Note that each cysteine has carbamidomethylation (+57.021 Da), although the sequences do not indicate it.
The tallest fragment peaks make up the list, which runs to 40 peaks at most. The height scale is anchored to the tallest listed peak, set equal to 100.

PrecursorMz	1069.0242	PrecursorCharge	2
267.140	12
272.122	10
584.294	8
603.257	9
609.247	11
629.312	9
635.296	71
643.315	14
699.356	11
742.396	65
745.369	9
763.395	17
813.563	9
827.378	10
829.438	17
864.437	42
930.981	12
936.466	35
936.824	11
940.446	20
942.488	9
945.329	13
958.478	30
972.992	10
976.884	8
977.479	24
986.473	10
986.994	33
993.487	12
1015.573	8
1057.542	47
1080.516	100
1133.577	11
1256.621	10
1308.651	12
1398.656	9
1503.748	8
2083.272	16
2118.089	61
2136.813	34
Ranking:
- AVESELLSEVSETKPAAETF [confident]
Modified residues: none
Molecular formula: C93H149N21O36
Precursor error: -6.3 ppm
Share of listed intensity explained: 56%
Cleavages seen: 10 of 19
Protein match: AMP-activated protein kinase glycogen-binding domain-containing protein (PDIGIT_LOCUS15635, A0A9W4USU9)
Species: Periconia digitata
Peptide ends: one end was not made by the enzyme
Assigned peaks:
272.12: AAE internal
629.31: b6
635.30: y6
742.40: b7
763.40: y7
829.44: b8
864.44: y8
940.45: b9-H2O
958.48: b9
977.48: b19-H2O^2
986.47: b19^2
993.49: y9
1057.54: b10
1080.52: y10
1308.65: y12

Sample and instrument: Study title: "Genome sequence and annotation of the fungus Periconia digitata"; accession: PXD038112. The sample was prepared from Periconia digitata. Conditions of this sample: strain: Y3 (CNCM I-4278); material: mycelium. Digestion: trypsin. What were the spectra measured on? timsTOF Pro.